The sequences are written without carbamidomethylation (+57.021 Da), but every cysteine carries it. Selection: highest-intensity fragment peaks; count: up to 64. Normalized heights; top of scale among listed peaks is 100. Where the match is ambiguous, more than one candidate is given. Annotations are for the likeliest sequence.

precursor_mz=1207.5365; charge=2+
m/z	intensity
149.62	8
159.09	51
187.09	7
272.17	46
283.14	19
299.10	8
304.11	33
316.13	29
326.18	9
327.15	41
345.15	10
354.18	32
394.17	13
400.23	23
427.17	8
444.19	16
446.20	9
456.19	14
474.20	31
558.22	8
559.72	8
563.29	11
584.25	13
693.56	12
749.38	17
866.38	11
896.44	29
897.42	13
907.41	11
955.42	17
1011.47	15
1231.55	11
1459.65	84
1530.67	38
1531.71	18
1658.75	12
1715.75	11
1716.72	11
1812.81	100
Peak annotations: 159.09 immonium W, 272.17 y2, 283.14 internal QPG, 316.13 internal WE, 327.15 b3-H2O, 345.15 b3, 354.18 internal PGGAA, 400.23 y3, 444.19 internal WEQ, 446.20 a4, 456.19 b4-H2O, 474.20 b4, 563.29 y4, 584.25 b5-H2O, 749.38 y5, 866.38 b9-H2O, 896.44 y6, 955.42 b10, 1011.47 y7, 1231.55 y9, 1459.65 y11, 1530.67 y12, 1658.75 y14, 1715.75 y15, 1812.81 y16
Peptide call: GTWEQPGGAAPMGYDFWYQPR
Conf.: 99%
Other contenders: none
PTMs: none
Theoretical neutral mass: 2413.0586 Da
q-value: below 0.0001
Protein match: Methanethiol oxidase (SELENBP1, Q2KJ32)
Protein positions: 175-195
Order not fixed by the main ion series: G1-W3, G8-A9, P11-M12, G13-Y14, P20-R21

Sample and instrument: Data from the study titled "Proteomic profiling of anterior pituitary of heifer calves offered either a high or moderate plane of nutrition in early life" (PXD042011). Source species: Bos taurus. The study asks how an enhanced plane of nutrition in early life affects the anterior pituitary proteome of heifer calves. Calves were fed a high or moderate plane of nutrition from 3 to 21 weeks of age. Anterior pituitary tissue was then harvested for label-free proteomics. Sample conditions: material: anterior pituitary; treatment: high plane of nutrition; time: 21 weeks of age. The peptides come from proteins digested with trypsin. The peptide ions were fragmented by HCD; the mass spectrometer was Q Exactive HF.